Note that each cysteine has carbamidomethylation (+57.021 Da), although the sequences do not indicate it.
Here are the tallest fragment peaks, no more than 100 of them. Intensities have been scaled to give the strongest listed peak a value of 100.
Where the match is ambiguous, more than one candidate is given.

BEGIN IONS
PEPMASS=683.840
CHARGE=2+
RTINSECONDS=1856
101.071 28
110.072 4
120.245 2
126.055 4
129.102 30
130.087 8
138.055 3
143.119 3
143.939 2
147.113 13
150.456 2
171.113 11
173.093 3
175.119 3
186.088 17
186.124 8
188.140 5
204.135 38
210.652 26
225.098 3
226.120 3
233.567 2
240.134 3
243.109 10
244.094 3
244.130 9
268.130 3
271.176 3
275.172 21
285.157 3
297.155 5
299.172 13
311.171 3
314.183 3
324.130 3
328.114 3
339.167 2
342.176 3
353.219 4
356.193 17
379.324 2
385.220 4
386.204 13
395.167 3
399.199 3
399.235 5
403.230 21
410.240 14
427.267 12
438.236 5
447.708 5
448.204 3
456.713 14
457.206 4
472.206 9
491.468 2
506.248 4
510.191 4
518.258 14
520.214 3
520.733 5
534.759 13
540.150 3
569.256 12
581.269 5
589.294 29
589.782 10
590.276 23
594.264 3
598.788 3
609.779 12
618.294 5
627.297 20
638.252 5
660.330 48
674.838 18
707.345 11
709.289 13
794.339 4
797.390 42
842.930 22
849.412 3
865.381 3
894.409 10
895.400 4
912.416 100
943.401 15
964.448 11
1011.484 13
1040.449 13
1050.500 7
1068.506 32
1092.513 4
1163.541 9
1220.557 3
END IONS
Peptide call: LGQGVN[Deamidated]HAADQAGK, 0.99
Modified residues: deamidation on N6
Elemental formula: C56H91N19O21
Calculated monoisotopic mass: 1365.6637 Da
Explained intensity: 74%
Bonds covered: 13 of 13
Organism: Homo sapiens
Stretches of unproven order: none
Peak annotations:
- immonium Q, 101.071
- immonium H, 110.072
- y1-H2O, 129.102
- y1-NH3, 130.087
- a2, 143.119
- y1, 147.113
- b2, 171.113
- internal GQ, 186.088
- y2-H2O, 186.124
- y2, 204.135
- internal GQG, 243.109
- internal DQ, 244.094
- a3, 271.176
- y3, 275.172
- internal QGV, 285.157
- b3, 299.172
- internal N[Deamidated]HA, 324.130
- b4-NH3, 339.167
- internal GQGV, 342.176
- b4, 356.193
- y4-H2O, 385.220
- y4-NH3, 386.204
- internal N[Deamidated]HAA, 395.167
- y8(2+), 399.199
- y4, 403.230
- b5-NH3, 438.236
- y9-H2O(2+), 447.708
- y9-NH3(2+), 448.204
- y9(2+), 456.713
- y10(2+), 506.248
- y5, 518.258
- y11(2+), 534.759
- y6, 589.294
- y12-H2O(2+), 589.782
- y12-NH3(2+), 590.276
- y12(2+), 598.788
- y13-H2O(2+), 618.294
- y13(2+), 627.297
- y7, 660.330
- precursor-H2O(2+), 674.838
- b7, 707.345
- y8, 797.390
- y9-H2O, 894.409
- y9-NH3, 895.400
- y9, 912.416
- b10, 964.448
- y10, 1011.484
- y11-H2O, 1050.500
- y11, 1068.506
- b11, 1092.513
- b12, 1163.541
- b13, 1220.557

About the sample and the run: Taxon: Homo sapiens. The study compares the metaproteome (human and bacterial proteins) of chewing-stimulated saliva from patients with periodontitis, patients with dental caries and orally healthy individuals, with 10 subjects per group. Each saliva sample was analysed once by shotgun proteomics. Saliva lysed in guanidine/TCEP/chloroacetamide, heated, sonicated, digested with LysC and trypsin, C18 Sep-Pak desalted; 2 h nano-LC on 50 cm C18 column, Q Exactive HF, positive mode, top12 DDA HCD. Recorded for this sample: material: stimulated saliva; extract: LysC and trypsin digest; method: nano-LC C18 reversed phase, Q Exactive HF, top12 DDA HCD. Cleaved with trypsin. Fragmented by HCD.